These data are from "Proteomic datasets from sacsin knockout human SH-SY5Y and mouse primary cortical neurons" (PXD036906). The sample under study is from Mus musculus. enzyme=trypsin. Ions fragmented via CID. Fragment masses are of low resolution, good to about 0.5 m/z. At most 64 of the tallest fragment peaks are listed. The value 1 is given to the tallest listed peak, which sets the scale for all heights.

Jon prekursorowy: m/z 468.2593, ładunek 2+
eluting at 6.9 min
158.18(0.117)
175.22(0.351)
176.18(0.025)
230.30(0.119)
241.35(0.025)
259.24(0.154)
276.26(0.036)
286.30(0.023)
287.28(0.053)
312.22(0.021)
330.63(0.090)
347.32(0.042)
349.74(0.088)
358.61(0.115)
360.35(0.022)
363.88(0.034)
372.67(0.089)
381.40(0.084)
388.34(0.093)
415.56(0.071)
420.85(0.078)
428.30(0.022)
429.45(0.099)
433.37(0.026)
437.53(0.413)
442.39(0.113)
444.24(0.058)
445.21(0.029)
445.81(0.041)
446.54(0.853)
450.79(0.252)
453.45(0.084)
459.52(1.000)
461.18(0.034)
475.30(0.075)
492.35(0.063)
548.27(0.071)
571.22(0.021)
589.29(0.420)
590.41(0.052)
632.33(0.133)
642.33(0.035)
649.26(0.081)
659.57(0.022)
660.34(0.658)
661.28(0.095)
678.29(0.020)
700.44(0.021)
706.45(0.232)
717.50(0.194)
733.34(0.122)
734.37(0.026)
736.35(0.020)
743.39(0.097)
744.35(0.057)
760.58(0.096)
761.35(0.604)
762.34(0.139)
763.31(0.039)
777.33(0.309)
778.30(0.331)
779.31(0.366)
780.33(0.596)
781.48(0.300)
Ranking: {"[+229.1629]-GTSNATR": 0.99}
Elemental formula: C34[13C]4H67N12[15N]O14
Bond coverage: 6 of 6
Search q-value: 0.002
Source protein: Microtubule-associated protein tau (Mapt, P10637)
Location: 456-462
Species: Mus musculus
What each peak is: 158.18 y1-NH3 | 175.22 y1 | 259.24 a1 | 276.26 y2 | 287.28 b1 | 347.32 y3 | 360.35 a2 | 388.34 b2 | 444.24 y4-NH3 | 459.52 precursor-H2O++ | 461.18 y4 | 475.30 b3 | 548.27 y5 | 571.22 b4-H2O | 589.29 b4 | 590.41 b4 M+1 | 632.33 y6-NH3 or a5 | 642.33 b5-H2O | 649.26 y6 | 660.34 b5 | 661.28 b5 M+1 | 743.39 b6-H2O | 761.35 b6 | 762.34 b6 M+1